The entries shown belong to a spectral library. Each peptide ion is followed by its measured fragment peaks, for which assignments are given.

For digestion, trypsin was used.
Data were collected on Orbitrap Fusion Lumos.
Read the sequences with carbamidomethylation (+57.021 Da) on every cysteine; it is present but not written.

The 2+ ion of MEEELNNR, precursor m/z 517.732
101.07	7	?
104.05	20	imm(M)
129.10	15	?
130.09	5	?
136.08	4	?
145.06	8	?
147.11	10	?
173.13	5	?
175.12	21	y1
185.17	7	?
188.07	15	?
201.12	6	?
202.08	8	?
215.14	5	?
233.10	36	a2
233.12	5	?
234.15	11	?
241.08	5	internal-EE-H2O
258.15	6	?
259.09	4	internal-EE
261.09	18	b2
272.17	7	?
273.12	5	?
297.16	4	?
315.17	8	?
339.12	5	?
345.18	7	?
371.17	4	?
386.18	5	y3-NH3
390.13	6	b3
403.21	16	y3
428.22	12	?
474.20	8	?
488.23	4	?
497.24	19	?
499.30	6	?
500.21	6	?
500.28	5	?
552.25	6	?
569.27	6	?
570.26	5	?
587.28	4	?
603.38	5	?
613.30	6	?
622.34	8	?
628.31	7	y5-NH3
629.30	11	?
645.33	31	y5
646.32	40	?
721.41	6	?
733.43	9	?
741.39	5	?
742.38	9	?
746.42	6	?
756.37	14	y6-H2O
759.40	33	?
774.38	100	y6
791.36	6	?
806.37	5	?
841.45	5	?
856.44	12	?
858.47	14	?
885.41	16	y7-H2O
903.42	56	y7
Assignment confidence: 99%

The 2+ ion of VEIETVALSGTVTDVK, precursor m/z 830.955
147.11	21	y1
173.13	11	?
175.12	7	?
183.11	7	?
185.09	11	?
197.13	8	?
201.12	56	a2
213.09	23	?
215.14	16	internal-EI-CO
229.12	100	b2
243.13	28	internal-EI
244.17	6	?
246.18	29	y2
272.16	13	?
284.16	9	?
312.16	24	internal-ETV-H2O
326.17	28	?
327.17	9	?
330.17	10	internal-ETV
341.18	7	?
342.20	18	b3
344.18	10	y3-NH3
361.21	17	y3
372.18	8	internal-EIE
383.19	8	?
401.20	9	internal-ETVA
412.22	7	?
425.24	16	?
437.20	10	?
441.20	8	?
443.24	6	?
449.24	8	?
455.22	17	?
462.26	40	y4
471.25	10	b4
496.28	7	?
511.29	12	?
514.29	6	?
540.27	6	?
543.24	10	?
554.28	24	b5-H2O
561.25	11	?
561.33	11	y5
572.30	6	b5
625.32	7	?
642.30	6	?
662.37	8	y6
719.39	43	y7
724.38	6	b7-H2O
727.36	6	?
745.37	13	?
788.41	7	y8-H2O
806.42	73	y8
901.49	8	y9-H2O
919.51	58	y9
972.55	6	?
990.55	97	y10
1089.61	29	y11
1114.48	6	?
1119.53	6	?
1190.67	28	y12
1191.66	7	?
1319.71	17	y13
1432.78	6	y14
Assignment confidence: 99%

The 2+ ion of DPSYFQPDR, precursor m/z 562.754
110.07	52	?
120.08	8	imm(F)
129.10	37	?
130.09	19	?
136.08	74	imm(Y)
138.07	6	?
147.11	40	?
175.12	32	y1
178.13	7	?
185.09	35	a2
187.14	21	?
213.09	22	b2
223.11	12	?
223.16	62	?
251.15	32	?
270.11	7	?
282.11	36	b3-H2O
288.12	10	?
292.17	6	?
300.12	23	b3
305.18	7	?
310.18	40	?
366.18	6	?
370.17	11	y3-NH3
387.20	43	y3
423.26	13	?
451.18	17	?
456.29	7	?
474.76	7	?
475.28	7	?
497.25	7	y4-H2O
498.23	9	y4-NH3
505.24	9	y8 2+
515.26	33	y4
520.25	12	?
538.26	32	?
543.29	12	?
544.31	20	?
553.34	20	?
586.32	8	?
588.37	6	?
624.31	8	?
662.33	100	y5
673.33	16	?
683.32	7	?
701.33	68	?
737.40	7	?
751.43	8	?
758.41	6	?
786.41	11	?
805.41	8	?
814.41	32	?
825.39	71	y6
838.47	23	?
844.45	9	?
861.41	13	?
873.44	44	?
912.42	96	y7
931.48	11	?
949.50	8	?
986.52	21	?
1028.54	10	?
1050.59	9	?
1123.61	68	?
Assignment confidence: 99%

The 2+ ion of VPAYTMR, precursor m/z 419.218
101.07	3	?
102.05	2	?
110.07	4	?
115.09	3	?
120.08	9	?
129.10	12	?
130.09	5	?
136.08	13	imm(Y)
141.10	16	internal-PA-CO
147.11	11	?
158.09	4	y1-NH3
169.10	15	internal-PA
169.13	5	a2
173.13	2	?
175.12	26	y1
185.16	19	?
186.12	2	?
187.14	2	?
197.13	5	b2
201.12	3	?
204.13	3	?
213.16	2	?
216.10	18	?
233.09	2	internal-TM
234.14	2	?
248.16	2	?
261.16	3	?
288.20	2	?
289.13	4	y2-NH3
292.17	2	?
297.16	3	?
304.16	9	?
306.16	3	y2
310.18	14	?
315.17	13	?
332.16	3	internal-PAY
336.16	2	internal-AYT
361.11	2	?
390.18	4	y3-NH3
401.22	4	?
402.21	6	?
407.21	10	y3
409.25	5	?
424.22	3	?
433.21	2	internal-PAYT
433.26	3	?
437.29	2	?
539.25	2	?
543.34	2	?
552.26	2	y4-H2O
553.24	2	y4-NH3
570.27	58	y4
577.31	2	?
595.31	2	?
623.30	2	y5-H2O
624.33	19	?
641.31	100	y5
694.35	3	?
709.34	2	?
721.34	2	y6-NH3
723.40	6	?
725.35	4	?
738.36	65	y6
816.44	3	?
Assignment confidence: 99%

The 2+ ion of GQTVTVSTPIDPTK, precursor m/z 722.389
129.07	5	?
129.10	7	y1-H2O
147.11	9	y1
169.06	15	b2-NH3
173.13	20	internal-TV-CO
186.09	41	b2
199.11	6	internal-TP
201.12	17	internal-TV
213.09	5	internal-DP
231.10	7	?
240.13	5	?
248.16	11	y2
252.10	10	?
264.13	10	?
269.12	55	b3-H2O
270.11	9	b3-NH3
274.12	5	?
284.16	10	internal-TVT-H2O
287.13	30	b3
292.13	22	?
302.17	8	internal-TVT
323.17	14	?
326.17	33	internal-PID
327.20	8	y3-H2O
340.20	9	?
341.18	7	?
345.16	15	?
345.21	100	y3
346.14	11	?
351.17	5	?
363.17	50	?
368.19	16	b4-H2O
371.19	6	?
424.22	5	?
427.22	9	internal-TPID
430.24	7	?
431.23	12	?
434.20	9	?
442.23	6	y4-H2O
451.23	6	?
452.22	5	?
458.24	14	?
459.22	7	?
460.24	31	y4
469.24	5	b5-H2O
476.25	13	?
485.21	5	?
493.25	9	?
652.36	7	y6-H2O
670.38	98	y6
704.36	11	?
771.42	26	y7
805.41	7	?
840.44	5	y8-H2O
858.46	73	y8
918.43	6	?
957.52	37	y9
1014.53	5	?
1031.51	6	?
1040.56	6	y10-H2O
1058.57	90	y10
1157.64	23	y11
1187.60	6	?
1258.69	20	y12
Assignment confidence: 99%